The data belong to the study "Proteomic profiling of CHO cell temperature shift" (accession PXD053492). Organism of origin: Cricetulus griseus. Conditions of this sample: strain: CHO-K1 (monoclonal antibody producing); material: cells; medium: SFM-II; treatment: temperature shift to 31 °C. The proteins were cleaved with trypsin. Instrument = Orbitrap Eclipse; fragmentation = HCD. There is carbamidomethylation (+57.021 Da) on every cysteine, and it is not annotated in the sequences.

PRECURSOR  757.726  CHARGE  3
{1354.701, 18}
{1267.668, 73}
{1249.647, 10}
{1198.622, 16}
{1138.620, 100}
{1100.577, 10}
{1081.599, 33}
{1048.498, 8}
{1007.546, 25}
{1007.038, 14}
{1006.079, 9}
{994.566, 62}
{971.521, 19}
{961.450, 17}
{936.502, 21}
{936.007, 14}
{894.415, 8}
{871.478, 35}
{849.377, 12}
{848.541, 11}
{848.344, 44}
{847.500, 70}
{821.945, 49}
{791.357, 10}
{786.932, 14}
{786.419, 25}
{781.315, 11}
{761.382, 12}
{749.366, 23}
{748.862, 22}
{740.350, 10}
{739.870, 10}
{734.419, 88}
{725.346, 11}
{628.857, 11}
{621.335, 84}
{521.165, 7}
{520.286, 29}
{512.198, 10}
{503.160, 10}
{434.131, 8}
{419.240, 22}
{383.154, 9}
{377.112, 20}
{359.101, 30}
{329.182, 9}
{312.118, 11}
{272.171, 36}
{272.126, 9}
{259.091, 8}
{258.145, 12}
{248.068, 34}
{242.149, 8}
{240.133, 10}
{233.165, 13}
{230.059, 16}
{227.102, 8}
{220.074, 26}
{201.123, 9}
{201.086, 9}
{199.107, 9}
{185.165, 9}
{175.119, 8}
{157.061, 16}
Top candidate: EEAAEVASLDVANIISSSGRPR, 0.90
Formula: C94H159N29O36 | Calculated mass: 2270.1503 Da | Intensity explained: 20% | Backbone bonds with an ion: 8 of 21 | Protein: HIRA-interacting protein 3 (Hirip3, G3I4I2) | Protein's organism: Cricetulus griseus | Neutral mass: 2270.156 Da | Stretches of unproven order: A7-D10, V11-R20
Fragment matches: 175.119 (y1+) | 272.171 (y2+) | 628.857 (y12++) | 821.945 (y16++) | 871.478 (y17++) | 936.007 (y18++) | 971.521 (y19++) | 1007.038 (y20++) | 259.091 (b2+) | 1354.701 (y13-NH3+) | 312.118 (b3-H2O+) | 383.154 (b4-H2O+) | 512.198 (b5-H2O+) | 936.502 (y18++ iso1) | 1007.546 (y20++ iso1)